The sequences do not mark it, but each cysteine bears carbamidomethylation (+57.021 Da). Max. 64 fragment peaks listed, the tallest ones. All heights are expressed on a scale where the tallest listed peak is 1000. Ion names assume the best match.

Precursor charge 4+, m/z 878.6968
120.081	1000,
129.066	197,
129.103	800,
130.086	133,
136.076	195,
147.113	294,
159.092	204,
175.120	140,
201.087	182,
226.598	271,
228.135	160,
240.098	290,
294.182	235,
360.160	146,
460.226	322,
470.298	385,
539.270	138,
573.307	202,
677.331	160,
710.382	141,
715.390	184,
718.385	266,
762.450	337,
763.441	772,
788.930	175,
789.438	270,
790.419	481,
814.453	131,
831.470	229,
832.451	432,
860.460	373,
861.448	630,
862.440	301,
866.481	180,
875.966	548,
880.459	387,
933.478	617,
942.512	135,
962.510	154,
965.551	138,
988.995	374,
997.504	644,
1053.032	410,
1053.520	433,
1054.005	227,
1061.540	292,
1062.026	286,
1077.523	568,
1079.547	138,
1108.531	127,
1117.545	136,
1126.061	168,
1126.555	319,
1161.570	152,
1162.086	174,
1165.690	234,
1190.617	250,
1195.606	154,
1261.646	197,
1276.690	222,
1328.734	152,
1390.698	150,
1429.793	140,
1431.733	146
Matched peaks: y1 147.113 | y2 294.182 | y6 710.382 | y7 866.481 | y8 965.551 | y10 1165.690 | y11 1328.734 | y12 1429.793 | y12²⁺ 715.390 | y13²⁺ 788.930 | y14²⁺ 832.451 | y15²⁺ 875.966 | y16²⁺ 933.478 | y17²⁺ 997.504 | y18²⁺ 1061.540 | y19²⁺ 1126.061 | y20²⁺ 1161.570 | b6 718.385 | b7 831.470 | b8 962.510 | b9 1077.523 | b9²⁺ 539.270 | b10 1190.617 | b11 1261.646 | b12 1390.698 | y1-H2O 129.103 | y1-NH3 130.086 | y17-NH3²⁺ 988.995 | y18-NH3²⁺ 1053.032 | y19-NH3²⁺ 1117.545 | int(EA) 201.087 | int(LMD) 360.160 | Imm-F 120.081 | Imm-Y 136.076 | y13²⁺ iso1 789.438 | y19²⁺ iso1 1126.555
Potential peptides:
1. LKFEAELMDLAEQQDSSFTYSIVRPTAFFK - 99%
Elemental formula: C161H243N37O49S
Precursor error: +5.7 ppm
Intensity explained: 58%
Bond coverage: 20 of 29
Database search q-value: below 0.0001
Order not fixed by the main ion series: L1-E6, S21-I22, P25-F28

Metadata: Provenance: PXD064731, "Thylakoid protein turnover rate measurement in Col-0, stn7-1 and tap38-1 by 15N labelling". Taxon: Arabidopsis thaliana. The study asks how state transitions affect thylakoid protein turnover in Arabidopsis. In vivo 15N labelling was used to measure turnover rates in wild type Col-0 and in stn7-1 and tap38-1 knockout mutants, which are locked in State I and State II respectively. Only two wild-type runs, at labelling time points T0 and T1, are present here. Sample conditions: strain: Col-0; genotype: wild type; treatment: 15N metabolic labelling. Protease used: trypsin. Data were collected with HCD fragmentation on Orbitrap Exploris 240.